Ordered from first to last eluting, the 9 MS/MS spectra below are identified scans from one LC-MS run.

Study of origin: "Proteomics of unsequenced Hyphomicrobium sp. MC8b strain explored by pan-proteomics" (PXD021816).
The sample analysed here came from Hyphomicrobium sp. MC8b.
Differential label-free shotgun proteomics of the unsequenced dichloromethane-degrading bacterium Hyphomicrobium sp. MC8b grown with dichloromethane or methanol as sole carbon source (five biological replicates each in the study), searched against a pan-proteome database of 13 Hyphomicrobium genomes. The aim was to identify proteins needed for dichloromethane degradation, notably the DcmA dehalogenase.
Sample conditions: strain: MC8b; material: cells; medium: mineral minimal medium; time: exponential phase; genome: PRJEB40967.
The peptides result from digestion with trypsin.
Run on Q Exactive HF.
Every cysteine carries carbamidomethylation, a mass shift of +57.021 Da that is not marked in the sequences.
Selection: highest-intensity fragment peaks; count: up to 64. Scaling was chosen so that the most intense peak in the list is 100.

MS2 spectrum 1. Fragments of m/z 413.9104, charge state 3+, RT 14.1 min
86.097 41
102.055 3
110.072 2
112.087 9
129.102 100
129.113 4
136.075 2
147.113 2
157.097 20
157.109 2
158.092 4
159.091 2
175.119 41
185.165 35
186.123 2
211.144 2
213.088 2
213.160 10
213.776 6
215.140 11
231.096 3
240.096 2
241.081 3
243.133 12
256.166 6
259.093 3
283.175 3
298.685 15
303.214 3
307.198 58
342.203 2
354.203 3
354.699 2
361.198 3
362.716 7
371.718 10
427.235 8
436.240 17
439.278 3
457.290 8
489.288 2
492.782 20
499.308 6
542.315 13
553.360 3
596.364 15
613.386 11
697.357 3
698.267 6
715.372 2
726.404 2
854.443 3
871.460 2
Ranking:
#1 GVVIEEPGKRR: 99%
Modified residues: none; Error: -0.1 ppm; Bond coverage: 6 of 10; Neutral mass: 1238.709 Da
Peak assignments: 86.097: L/I immonium, 102.055: E immonium, 112.087: R-17 immonium, 129.102: a2, 129.113: R immonium, 157.097: b2, 157.109: y1-18, 158.092: y1-17, 175.119: y1, 185.165: internal-VI-28, 186.123: internal-GK, 213.160: internal-VI, 215.140: internal-IE-28, 231.096: internal-EE-28, 241.081: internal-EE-18, 243.133: internal-IE, 256.166: b3, 259.093: internal-EE, 283.175: internal-PGK, 298.685: y5-17^2, 307.198: y5^2, 342.203: internal-VIE, 362.716: y6-18^2, 371.718: y6^2, 427.235: y7-18^2, 436.240: y7^2, 439.278: internal-PGKR, 492.782: y8^2, 499.308: y4-17, 542.315: y9^2, 596.364: y5-17, 613.386: y5, 854.443: y7-17

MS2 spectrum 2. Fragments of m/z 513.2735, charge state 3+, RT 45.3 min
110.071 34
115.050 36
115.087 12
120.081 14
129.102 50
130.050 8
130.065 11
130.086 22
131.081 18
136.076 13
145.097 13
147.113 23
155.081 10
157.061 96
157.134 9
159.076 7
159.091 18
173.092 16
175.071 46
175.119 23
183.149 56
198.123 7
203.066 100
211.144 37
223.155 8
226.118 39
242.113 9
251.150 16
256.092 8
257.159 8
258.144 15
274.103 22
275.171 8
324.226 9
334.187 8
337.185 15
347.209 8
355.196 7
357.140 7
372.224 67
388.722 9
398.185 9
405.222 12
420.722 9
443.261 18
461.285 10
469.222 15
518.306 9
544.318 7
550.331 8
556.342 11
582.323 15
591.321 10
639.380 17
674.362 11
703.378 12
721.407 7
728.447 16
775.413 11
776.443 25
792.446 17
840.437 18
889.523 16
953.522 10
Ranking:
#1 SDATPILHM(ox)LAPQK: 99%
Modified residues: oxidation on M9; Error: +1.1 ppm; Bond coverage: 10 of 13; Neutral mass: 1536.799 Da
Peak assignments: 110.071: H immonium, 129.102: y1-18, 130.086: y1-17, 147.113: y1, 175.071: a2, 203.066: b2, 256.092: b3-18, 257.159: y2-18, 258.144: y2-17, 274.103: b3, 275.171: y2, 324.226: internal-PIL, 355.196: y3-17, 357.140: b4-18, 372.224: y3, 388.722: y7-64^2, 398.185: internal-LHM(ox), 420.722: y7^2, 443.261: y4, 461.285: internal-PILH, 469.222: internal-HM(ox)LA, 556.342: y5, 639.380: y6-64, 703.378: y6, 721.407: internal-PILHM(ox)L, 776.443: y7-64, 840.437: y7, 889.523: y8-64, 953.522: y8

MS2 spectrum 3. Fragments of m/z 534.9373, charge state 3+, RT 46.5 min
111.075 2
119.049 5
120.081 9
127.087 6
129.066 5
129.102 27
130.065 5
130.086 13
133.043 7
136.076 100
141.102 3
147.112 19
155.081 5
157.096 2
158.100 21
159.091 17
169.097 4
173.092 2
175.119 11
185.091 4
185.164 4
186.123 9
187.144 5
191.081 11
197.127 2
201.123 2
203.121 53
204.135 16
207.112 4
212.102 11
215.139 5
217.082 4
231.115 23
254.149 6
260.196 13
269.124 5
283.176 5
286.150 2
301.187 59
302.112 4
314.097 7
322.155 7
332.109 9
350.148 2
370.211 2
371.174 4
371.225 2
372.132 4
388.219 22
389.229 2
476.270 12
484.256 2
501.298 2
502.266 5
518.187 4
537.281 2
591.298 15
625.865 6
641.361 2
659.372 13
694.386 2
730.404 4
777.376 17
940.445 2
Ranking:
#1 MVLTGPNCAGTISPGK: 99%
Modified residues: only the fixed ones; Error: -0.3 ppm; Bond coverage: 9 of 15; Neutral mass: 1601.790 Da
Peak assignments: 129.102: y1-18, 130.086: y1-17, 133.043: C(cam) immonium, 147.112: y1, 186.123: y2-18, 203.121: a2, 204.135: y2, 231.115: b2, 269.124: internal-GPN, 283.176: y3-18, 301.187: y3, 370.211: y4-18, 371.225: internal-VLTG, 372.132: internal-PNC, 388.219: y4, 484.256: b5-18, 501.298: y5, 502.266: b5, 641.361: y7-18, 659.372: y7, 730.404: y8

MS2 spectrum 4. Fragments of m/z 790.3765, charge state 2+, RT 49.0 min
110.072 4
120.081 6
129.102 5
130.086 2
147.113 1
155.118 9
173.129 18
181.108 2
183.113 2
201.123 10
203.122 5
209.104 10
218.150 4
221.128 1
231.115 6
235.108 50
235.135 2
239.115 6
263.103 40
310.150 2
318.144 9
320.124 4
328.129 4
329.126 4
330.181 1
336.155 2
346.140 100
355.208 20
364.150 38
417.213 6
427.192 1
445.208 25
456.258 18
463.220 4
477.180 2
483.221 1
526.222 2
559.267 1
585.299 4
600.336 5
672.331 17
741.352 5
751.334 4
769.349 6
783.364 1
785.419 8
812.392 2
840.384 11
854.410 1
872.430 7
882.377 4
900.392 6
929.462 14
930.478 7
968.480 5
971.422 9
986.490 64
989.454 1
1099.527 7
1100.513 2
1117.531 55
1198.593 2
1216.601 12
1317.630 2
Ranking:
#1 DFTVMGGSLSETHAK: 99%
Modified residues: none; Error: +2.3 ppm; Bond coverage: 12 of 14; Neutral mass: 1578.738 Da
Peak assignments: 110.072: H immonium, 120.081: F immonium, 129.102: y1-18, 130.086: y1-17, 147.113: y1, 181.108: internal-HA-28, 201.123: y2-17, 203.122: internal-VM-28, 209.104: internal-HA, 218.150: y2, 231.115: internal-VM, 235.108: a2, 239.115: internal-TH, 263.103: b2, 310.150: internal-THA, 336.155: a3, 346.140: b3-18, 355.208: y3, 364.150: b3, 445.208: b4-18, 456.258: y4, 463.220: b4, 559.267: y11^2, 585.299: y5, 672.331: y6, 785.419: y7, 929.462: y9, 968.480: y10-18, 986.490: y10, 1099.527: y11-18, 1100.513: y11-17, 1117.531: y11, 1198.593: y12-18, 1216.601: y12

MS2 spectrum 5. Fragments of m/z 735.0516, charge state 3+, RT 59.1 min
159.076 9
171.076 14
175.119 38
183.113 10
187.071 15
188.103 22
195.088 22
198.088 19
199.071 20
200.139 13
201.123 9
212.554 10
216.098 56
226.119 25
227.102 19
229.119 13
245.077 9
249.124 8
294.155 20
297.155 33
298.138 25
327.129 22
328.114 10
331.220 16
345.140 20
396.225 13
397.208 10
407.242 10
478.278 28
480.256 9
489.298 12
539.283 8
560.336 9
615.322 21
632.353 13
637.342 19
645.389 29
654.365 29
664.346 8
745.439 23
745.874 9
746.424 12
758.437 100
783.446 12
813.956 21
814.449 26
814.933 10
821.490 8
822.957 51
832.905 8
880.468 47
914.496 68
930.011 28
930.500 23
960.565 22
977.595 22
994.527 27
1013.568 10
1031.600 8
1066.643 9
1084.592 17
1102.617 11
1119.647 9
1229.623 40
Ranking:
#1 NTEVDEPEAVAAPLLPPERR: 99%
Modified residues: none; Error: +2.2 ppm; Bond coverage: 11 of 19; Neutral mass: 2202.133 Da
Peak assignments: 175.119: y1, 188.103: a2, 198.088: b2-18, 199.071: b2-17, 201.123: internal-EV-28, 216.098: b2, 227.102: internal-EP, 229.119: internal-EV, 245.077: internal-DE, 298.138: internal-PEA, 327.129: b3-18, 328.114: b3-17, 331.220: y2, 345.140: b3, 397.208: internal-PEAV, 480.256: internal-PPER, 489.298: y8^2, 539.283: internal-PEAVAA, 560.336: y10^2, 637.342: y5-17, 645.389: y12^2, 654.365: y5, 758.437: y14^2, 813.956: y15-18^2, 814.449: y15-17^2, 822.957: y15^2, 880.468: y16^2, 930.011: y17^2, 960.565: y8-17, 977.595: y8, 994.527: y18^2, 1031.600: y9-17

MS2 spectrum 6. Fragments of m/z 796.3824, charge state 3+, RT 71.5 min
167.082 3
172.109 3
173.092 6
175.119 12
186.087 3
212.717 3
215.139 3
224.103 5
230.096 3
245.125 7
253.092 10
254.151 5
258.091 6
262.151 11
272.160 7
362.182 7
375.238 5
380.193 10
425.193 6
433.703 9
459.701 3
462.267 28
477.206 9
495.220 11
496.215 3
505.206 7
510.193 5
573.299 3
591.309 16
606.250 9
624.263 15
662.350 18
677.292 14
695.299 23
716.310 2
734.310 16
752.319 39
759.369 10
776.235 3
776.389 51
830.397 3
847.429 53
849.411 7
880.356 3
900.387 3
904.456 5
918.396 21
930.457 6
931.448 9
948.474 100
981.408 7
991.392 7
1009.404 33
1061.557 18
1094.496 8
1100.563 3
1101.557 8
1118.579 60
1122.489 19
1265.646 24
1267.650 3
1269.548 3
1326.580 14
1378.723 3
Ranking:
#1 ELHDEAGPCLFGITASAESINR: 99%
Modified residues: only the fixed ones; Error: +1.3 ppm; Bond coverage: 14 of 21; Neutral mass: 2386.125 Da
Peak assignments: 173.092: internal-TA, 175.119: y1, 215.139: a2, 230.096: internal-PC-28, 253.092: internal-HD, 254.151: internal-GIT-18, 258.091: internal-PC, 272.160: internal-GIT, 362.182: b3-18, 380.193: b3, 425.193: b8^2, 477.206: b4-18, 495.220: b4, 505.206: b9^2, 606.250: b5-18, 624.263: b5, 677.292: b6-18, 695.299: b6, 734.310: b7-18, 752.319: b7, 759.369: y7-17, 776.389: y7, 830.397: y8-17, 847.429: y8, 930.457: y9-18, 931.448: y9-17, 948.474: y9, 981.408: a9, 991.392: b9-18, 1009.404: b9, 1061.557: y10, 1094.496: a10, 1100.563: y11-18, 1101.557: y11-17, 1118.579: y11, 1122.489: b10, 1265.646: y12, 1269.548: b11, 1326.580: b12, 1378.723: y13

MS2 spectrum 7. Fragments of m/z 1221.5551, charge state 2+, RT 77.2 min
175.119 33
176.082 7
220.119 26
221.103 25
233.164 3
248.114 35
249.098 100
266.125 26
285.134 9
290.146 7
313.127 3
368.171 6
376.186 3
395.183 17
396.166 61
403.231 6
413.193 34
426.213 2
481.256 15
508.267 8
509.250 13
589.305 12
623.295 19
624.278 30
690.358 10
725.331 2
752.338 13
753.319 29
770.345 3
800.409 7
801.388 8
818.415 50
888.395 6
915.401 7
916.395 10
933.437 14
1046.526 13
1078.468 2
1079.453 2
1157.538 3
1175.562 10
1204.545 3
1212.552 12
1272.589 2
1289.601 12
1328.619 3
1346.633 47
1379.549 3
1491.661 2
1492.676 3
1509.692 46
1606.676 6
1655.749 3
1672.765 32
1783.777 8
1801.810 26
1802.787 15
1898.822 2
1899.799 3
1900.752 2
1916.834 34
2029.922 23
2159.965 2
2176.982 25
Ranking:
#1 QHFIDEYYGNELDQTWLDR: 99%
Modified residues: none; Error: +1.3 ppm; Bond coverage: 17 of 18; Neutral mass: 2441.096 Da
Peak assignments: 175.119: y1, 248.114: b2-18, 249.098: b2-17, 266.125: b2, 285.134: internal-HF, 290.146: y2, 376.186: internal-FID, 395.183: b3-18, 396.166: b3-17, 403.231: y3, 413.193: b3, 508.267: b4-18, 509.250: b4-17, 589.305: y4, 623.295: b5-18, 624.278: b5-17, 690.358: y5, 752.338: b6-18, 753.319: b6-17, 770.345: b6, 800.409: y6-18, 801.388: y6-17, 818.415: y6, 915.401: b7-18, 916.395: b7-17, 933.437: y7, 1046.526: y8, 1078.468: b8-18, 1079.453: b8-17, 1157.538: y18^2, 1175.562: y9, 1212.552: p-18^2, 1272.589: y10-17, 1289.601: y10, 1328.619: y11-18, 1346.633: y11, 1379.549: b11-17, 1491.661: b12-18, 1492.676: y12-17, 1509.692: b12, 1606.676: b13-18, 1655.749: y13-17, 1672.765: y13, 1783.777: y14-18, 1801.810: y14, 1898.822: y15-18, 1899.799: y15-17, 1916.834: y15, 2029.922: y16, 2159.965: y17-17, 2176.982: y17

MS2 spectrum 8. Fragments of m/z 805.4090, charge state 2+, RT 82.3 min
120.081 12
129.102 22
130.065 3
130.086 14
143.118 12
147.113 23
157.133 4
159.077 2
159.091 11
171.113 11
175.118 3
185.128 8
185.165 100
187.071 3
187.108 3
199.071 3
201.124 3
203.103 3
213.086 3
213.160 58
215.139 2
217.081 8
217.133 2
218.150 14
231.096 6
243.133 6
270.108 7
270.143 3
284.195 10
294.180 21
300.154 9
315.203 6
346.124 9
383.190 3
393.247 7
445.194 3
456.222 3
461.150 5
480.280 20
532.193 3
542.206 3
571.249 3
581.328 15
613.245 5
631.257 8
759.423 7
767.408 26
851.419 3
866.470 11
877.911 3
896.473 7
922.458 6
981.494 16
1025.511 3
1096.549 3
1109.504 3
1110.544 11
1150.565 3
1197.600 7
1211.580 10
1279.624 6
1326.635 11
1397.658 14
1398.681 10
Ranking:
#1 VLADTEDVWTSVFK: 99%
Modified residues: none; Error: -0.1 ppm; Bond coverage: 12 of 13; Neutral mass: 1608.803 Da
Peak assignments: 120.081: F immonium, 129.102: y1-18, 130.086: y1-17, 147.113: y1, 157.133: internal-LA-28, 159.077: internal-AD-28, 159.091: W immonium, 185.128: internal-LA, 185.165: a2, 187.071: internal-AD, 187.108: internal-SV, 199.071: internal-DT-18, 203.103: internal-TE-28, 213.086: internal-TE-18, 213.160: b2, 217.081: internal-DT, 231.096: internal-TE, 284.195: b3, 294.180: y2, 300.154: internal-LAD, 346.124: internal-DTE, 393.247: y3, 445.194: internal-TEDV, 461.150: internal-DTED, 480.280: y4, 581.328: y5, 767.408: y6, 866.470: y7, 981.494: y8, 1110.544: y9, 1211.580: y10, 1326.635: y11, 1397.658: y12

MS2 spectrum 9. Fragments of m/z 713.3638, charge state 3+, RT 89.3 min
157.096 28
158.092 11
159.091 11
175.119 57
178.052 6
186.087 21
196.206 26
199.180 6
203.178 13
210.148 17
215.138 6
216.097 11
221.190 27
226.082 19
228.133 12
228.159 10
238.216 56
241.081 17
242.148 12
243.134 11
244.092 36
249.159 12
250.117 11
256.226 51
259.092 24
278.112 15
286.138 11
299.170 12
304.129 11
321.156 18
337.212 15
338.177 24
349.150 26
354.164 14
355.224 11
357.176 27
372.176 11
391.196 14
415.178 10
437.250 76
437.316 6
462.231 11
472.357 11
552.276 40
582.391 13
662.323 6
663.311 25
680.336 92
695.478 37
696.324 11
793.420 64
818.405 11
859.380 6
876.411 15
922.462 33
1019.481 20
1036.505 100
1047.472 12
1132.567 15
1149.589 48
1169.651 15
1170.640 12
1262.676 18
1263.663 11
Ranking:
#1 GVEELANYLINEIQDVYR: 99%
Modified residues: none; Error: +0.2 ppm; Bond coverage: 12 of 17; Neutral mass: 2137.070 Da
Peak assignments: 157.096: b2, 158.092: y1-17, 175.119: y1, 186.087: internal-AN, 215.138: internal-EL-28, 216.097: internal-NE-28, 226.082: internal-NE-18, 228.133: internal-IN, 241.081: internal-EE-18, 242.148: internal-IQ, 243.134: internal-EL, 244.092: internal-NE, 250.117: internal-NY-28, 259.092: internal-EE, 278.112: internal-NY, 286.138: b3, 299.170: internal-LAN, 321.156: y2-17, 349.150: internal-ANY, 354.164: internal-EEL-18, 357.176: internal-INE, 372.176: internal-EEL, 391.196: internal-NYL, 415.178: b4, 437.250: y3, 462.231: internal-LANY, 552.276: y4, 662.323: y5-18, 663.311: y5-17, 680.336: y5, 696.324: b7-17, 793.420: y6, 859.380: b8-17, 876.411: b8, 922.462: y7, 1019.481: y8-17, 1036.505: y8, 1132.567: y9-17, 1149.589: y9, 1262.676: y10